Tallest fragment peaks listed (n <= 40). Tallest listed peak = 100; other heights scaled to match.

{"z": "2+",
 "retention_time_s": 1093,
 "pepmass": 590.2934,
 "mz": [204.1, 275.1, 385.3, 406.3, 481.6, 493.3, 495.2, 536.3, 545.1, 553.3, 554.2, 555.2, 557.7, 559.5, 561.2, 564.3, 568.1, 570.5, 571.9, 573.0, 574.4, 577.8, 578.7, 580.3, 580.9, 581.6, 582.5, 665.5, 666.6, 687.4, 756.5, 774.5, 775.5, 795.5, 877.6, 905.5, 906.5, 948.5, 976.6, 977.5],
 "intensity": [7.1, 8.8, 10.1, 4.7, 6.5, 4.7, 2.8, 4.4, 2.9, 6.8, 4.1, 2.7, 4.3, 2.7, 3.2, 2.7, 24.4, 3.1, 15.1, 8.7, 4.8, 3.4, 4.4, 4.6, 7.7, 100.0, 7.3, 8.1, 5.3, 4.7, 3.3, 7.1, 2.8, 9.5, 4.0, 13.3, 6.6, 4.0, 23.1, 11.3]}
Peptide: none found
Observed mass: 1178.572 Da

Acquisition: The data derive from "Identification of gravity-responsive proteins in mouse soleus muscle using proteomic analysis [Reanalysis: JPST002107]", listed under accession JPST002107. Organism of origin: Mus musculus. Sample details: strain: C57BL/6J; material: soleus muscle; treatment: hypergravity. Protein cleavage by trypsin. The measurements were made on LTQ Orbitrap Elite. Fragment masses are of low resolution, good to about 0.5 m/z.